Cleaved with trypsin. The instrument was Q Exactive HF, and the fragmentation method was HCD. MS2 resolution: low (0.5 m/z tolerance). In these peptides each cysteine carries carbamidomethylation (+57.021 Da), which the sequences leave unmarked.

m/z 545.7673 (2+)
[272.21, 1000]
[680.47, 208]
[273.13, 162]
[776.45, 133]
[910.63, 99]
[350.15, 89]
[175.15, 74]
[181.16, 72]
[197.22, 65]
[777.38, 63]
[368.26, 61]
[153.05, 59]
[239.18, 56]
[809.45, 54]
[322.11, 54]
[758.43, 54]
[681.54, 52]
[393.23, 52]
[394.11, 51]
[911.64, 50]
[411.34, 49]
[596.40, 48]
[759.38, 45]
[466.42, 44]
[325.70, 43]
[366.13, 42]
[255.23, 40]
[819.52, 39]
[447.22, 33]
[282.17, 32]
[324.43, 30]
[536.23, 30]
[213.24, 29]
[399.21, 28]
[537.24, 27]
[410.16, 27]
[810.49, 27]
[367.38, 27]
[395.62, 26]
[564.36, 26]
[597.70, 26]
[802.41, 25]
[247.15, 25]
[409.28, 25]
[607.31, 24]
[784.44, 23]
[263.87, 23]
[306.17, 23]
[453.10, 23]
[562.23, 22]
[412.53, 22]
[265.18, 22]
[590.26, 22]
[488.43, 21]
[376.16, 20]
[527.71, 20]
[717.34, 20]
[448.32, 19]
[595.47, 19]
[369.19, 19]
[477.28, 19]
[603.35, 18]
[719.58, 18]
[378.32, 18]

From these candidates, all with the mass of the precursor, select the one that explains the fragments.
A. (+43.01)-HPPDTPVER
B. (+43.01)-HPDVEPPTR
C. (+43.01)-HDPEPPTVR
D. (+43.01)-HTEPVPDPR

D. How many b and y ions match? 4 for A, 5 for B, 6 for C and 11 for D.

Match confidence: 0.90
Peak annotations:
m/z 175.15: y_1 +R
m/z 272.21: y_2 +P
m/z 680.47: y_6
m/z 809.45: y_7 +E
m/z 910.63: y_8 +T
m/z 181.16: b_1 +(+43.01)-H
m/z 282.17: b_2 +T
m/z 411.34: b_3 +E
m/z 607.31: b_5 +PV
m/z 819.52: b_7 +PD
m/z 255.23: y_2-NH3
m/z 393.23: b_3-H2O
m/z 153.05: a_1
m/z 681.54: y_6 iso1
m/z 810.49: y_7 iso1
m/z 911.64: y_8 iso1